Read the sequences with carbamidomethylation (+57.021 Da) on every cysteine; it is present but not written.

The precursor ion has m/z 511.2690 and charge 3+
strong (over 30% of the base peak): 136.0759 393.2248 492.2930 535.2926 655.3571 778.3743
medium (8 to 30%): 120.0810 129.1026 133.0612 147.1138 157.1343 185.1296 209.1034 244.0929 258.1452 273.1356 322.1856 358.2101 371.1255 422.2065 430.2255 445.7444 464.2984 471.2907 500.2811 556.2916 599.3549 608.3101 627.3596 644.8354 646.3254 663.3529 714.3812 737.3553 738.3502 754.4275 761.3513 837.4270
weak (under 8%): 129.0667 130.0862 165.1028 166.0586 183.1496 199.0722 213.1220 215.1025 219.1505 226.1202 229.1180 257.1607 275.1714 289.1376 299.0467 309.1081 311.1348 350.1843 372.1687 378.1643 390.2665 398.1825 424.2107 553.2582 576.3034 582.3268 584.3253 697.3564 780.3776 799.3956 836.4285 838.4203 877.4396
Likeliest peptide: AHLAVYVDQLM[+15.9949]QK
Conf.: 99%
Other possibilities: none
Mods: oxidation on M11 | Chemical formula: C68H110N18O20S | Error: -0.8 ppm | Explained intensity: 72% | Bond coverage: 11 of 12 | From protein: Mannitol 2-dehydrogenase (AO090011000230, Q2U100) | Residues whose order the peaks leave open: A1-H2
Peak assignments: 147.1138 = y1 +K, 275.1714 = y2 +Q, 422.2065 = y3 +M[+15.9949], 535.2926 = y4 +L, 663.3529 = y5 +Q, 778.3743 = y6 +D, 877.4396 = y7 +V, 209.1034 = b2 +AH, 322.1856 = b3 +L, 393.2248 = b4 +A, 492.2930 = b5 +V, 655.3571 = b6 +Y, 754.4275 = b7 +V, 129.1026 = y1-H2O, 130.0862 = y1-NH3, 257.1607 = y2-H2O, 258.1452 = y2-NH3, 358.2101 = y3-CH4SO, 471.2907 = y4-CH4SO, 599.3549 = y5-CH4SO, 646.3254 = y5-NH3, 714.3812 = y6-CH4SO, 761.3513 = y6-NH3, 430.2255 = y7-H2O++, 464.2984 = a5, 627.3596 = a6, 157.1343 = internal-LA-CO, 185.1296 = internal-LA, 215.1025 = internal-VD, 244.0929 = internal-DQ, 378.1643 = internal-YVD, 136.0759 = Imm-Y

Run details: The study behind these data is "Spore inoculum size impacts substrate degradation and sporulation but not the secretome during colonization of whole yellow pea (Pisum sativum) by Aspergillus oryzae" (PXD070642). The study's record names Lathyrus oleraceus and Aspergillus oryzae RIB40. Sample conditions: material: aqueous extract of colonized pea; time: 7 days; medium: whole yellow pea (solid-state fermentation). enzyme=trypsin. Tandem mass spectra were obtained on Orbitrap Exploris 480.